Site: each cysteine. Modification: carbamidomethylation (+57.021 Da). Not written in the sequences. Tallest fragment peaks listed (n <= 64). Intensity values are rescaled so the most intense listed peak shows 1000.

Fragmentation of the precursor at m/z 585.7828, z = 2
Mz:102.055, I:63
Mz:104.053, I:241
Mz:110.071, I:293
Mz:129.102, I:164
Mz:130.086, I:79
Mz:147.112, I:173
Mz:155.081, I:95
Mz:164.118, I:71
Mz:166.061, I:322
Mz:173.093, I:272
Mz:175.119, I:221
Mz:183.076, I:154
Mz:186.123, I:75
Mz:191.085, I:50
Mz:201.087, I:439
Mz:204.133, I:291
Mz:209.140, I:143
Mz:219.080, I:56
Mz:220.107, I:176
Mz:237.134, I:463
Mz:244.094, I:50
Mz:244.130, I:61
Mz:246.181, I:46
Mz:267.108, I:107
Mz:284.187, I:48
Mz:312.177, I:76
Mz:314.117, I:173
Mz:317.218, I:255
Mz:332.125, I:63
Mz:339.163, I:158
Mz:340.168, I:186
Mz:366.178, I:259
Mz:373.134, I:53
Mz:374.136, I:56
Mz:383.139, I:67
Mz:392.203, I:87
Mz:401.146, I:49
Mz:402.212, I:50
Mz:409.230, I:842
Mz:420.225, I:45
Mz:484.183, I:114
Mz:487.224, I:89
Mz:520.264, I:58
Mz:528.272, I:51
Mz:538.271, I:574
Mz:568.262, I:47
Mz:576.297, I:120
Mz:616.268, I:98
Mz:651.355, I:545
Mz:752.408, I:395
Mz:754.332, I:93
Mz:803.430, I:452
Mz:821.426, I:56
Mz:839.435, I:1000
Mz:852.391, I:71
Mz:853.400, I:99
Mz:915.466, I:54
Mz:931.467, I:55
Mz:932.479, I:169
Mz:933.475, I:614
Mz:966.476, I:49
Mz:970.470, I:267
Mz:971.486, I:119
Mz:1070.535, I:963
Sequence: EAMSTIEPHR (99%)
Modified residues: none; Formula: C48H79N15O17S; Monoisotopic mass: 1169.5499 Da; Mass error: +1.0 ppm; Explained intensity: 47%; Backbone bonds with an ion: 8 of 9; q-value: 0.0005; Precursor neutral mass: 1169.551 Da
Peak annotations: 839.435 = y7+; 409.230 = y3+; 538.271 = y4+; 651.355 = y5+; 201.087 = b2+; 752.408 = y6+; 110.071 = imm. H; 173.093 = a2+; 970.470 = y8+; 104.053 = imm. M; 175.119 = y1+; 314.117 = b3-H2O+; 183.076 = b2-H2O+; 392.203 = y3-NH3+; 312.177 = y2+; 332.125 = b3+; 102.055 = a1+; 520.264 = y4-H2O+; 219.080 = int. MS; 821.426 = y7-H2O+; 191.085 = int. MS-CO; 401.146 = b4-H2O+; 420.225 = y7++

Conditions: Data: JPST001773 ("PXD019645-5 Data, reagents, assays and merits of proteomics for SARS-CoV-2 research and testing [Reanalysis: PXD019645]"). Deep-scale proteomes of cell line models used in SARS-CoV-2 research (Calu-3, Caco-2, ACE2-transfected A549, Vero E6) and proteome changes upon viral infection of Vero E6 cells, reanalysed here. Digest: trypsin. What were the spectra measured on? Orbitrap Fusion Lumos.